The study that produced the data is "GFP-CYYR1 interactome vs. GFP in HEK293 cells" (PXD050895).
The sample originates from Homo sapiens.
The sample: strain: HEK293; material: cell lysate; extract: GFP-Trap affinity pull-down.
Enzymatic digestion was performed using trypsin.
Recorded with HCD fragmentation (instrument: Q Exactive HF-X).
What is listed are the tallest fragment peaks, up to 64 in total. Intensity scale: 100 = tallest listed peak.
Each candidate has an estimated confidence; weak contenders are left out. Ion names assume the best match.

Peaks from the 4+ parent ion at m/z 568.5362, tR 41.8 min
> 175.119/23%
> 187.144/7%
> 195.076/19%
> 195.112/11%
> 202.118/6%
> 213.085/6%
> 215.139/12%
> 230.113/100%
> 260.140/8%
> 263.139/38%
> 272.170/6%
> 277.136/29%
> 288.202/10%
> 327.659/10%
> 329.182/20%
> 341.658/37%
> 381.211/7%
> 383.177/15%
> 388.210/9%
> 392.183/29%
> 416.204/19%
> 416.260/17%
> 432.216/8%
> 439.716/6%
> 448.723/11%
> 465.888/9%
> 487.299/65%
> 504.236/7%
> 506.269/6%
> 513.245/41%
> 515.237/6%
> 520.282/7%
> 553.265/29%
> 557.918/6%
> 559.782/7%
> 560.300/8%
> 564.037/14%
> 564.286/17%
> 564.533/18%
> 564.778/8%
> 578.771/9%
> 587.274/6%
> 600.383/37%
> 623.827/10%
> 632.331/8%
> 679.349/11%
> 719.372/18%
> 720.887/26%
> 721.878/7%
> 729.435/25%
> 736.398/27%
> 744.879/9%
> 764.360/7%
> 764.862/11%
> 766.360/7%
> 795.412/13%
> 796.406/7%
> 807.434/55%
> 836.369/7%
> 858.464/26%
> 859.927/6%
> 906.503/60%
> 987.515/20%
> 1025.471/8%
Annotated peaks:
- 175.119: y1 +R
- 288.202: y2 +L
- 416.260: y3 +Q
- 487.299: y4 +A
- 600.383: y5 +I
- 729.435: y6 +E
- 858.464: y7 +E
- 987.515: y8 +E
- 623.827: y10^2 +MK
- 744.879: y12^2 +LE
- 795.412: y13^2 +T
- 859.927: y14^2 +E
- 416.204: b3 +RQM
- 553.265: b4 +H
- 277.136: b4^2
- 341.658: b5^2 +E
- 392.183: b6^2 +T
- 448.723: b7^2 +L
- 1025.471: b8 +E
- 513.245: b8^2
- 578.771: b9^2 +M
- 836.369: b13^2
- 557.918: b13^3
- 679.349: y11-18^2
- 383.177: b6-18^2
- 439.716: b7-18^2
- 504.236: b8-18^2
- 388.210: a3
- 564.037: parent-18^4
- 564.286: parent-17^4
- 187.144: int. TL-28
- 215.139: int. TL
- 260.140: int. MK
- 564.533: parent-17^4+i
Suggested sequence: RQMHETLEMKEEEIAQLR
Posterior probability: 99%
Next best: none
Modified residues: none | Elemental formula: C94H159N29O32S2 | Theoretical neutral mass: 2270.1147 Da | Share of listed intensity explained: 54% | Organism: Homo sapiens | Observed mass: 2270.116 Da
Likely also present: TQVAGGQLSFK (2+, m/z 568.31): b2 230.113, b3 329.182, y3 381.211, y7 736.398, y8 807.434, y9 906.503